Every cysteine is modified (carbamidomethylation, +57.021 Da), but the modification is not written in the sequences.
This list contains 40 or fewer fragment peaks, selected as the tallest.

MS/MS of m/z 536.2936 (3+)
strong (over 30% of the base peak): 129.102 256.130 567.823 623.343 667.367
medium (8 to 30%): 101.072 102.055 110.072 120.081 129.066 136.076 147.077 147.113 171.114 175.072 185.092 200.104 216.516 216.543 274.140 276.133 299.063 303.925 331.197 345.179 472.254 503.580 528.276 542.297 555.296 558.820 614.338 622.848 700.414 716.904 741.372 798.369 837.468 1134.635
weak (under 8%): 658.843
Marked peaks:
700.414,y6+
837.468,y7+
1134.635,y10+
567.823,y10++
667.367,y12++
716.904,y13++
175.072,b2+
274.140,b3+
345.179,b4+
558.820,y10-H2O++
622.848,y11-H2O++
623.343,y11-NH3++
256.130,b3-H2O+
147.077,a2+
171.114,VA internal
185.092,PS internal
200.104,AQ internal
101.072,immonium Q
110.072,immonium H
Assignment: SSVAQPSLHTAQKPR (probable, 90%)
Mods: none; Molecular formula: C68H115N23O22; Mass error: +0.2 ppm; Explained intensity: 58%; Source protein: Glutamyl-tRNA(Gln) amidotransferase subunit B, mitochondrial (Gatb, Q99JT1); Protein's organism: Mus musculus; Neutral mass: 1605.859 Da; Cleavage: one end was not made by the enzyme; Order not fixed by the main ion series: P6-L8, T10-R15

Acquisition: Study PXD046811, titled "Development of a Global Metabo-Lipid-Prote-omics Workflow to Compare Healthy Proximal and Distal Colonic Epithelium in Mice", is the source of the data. Sampled organism(s): Mus musculus. Experimental condition: genotype: wild type; health: healthy. Digested with trypsin. MS/MS on Q Exactive HF-X, fragmentation by HCD.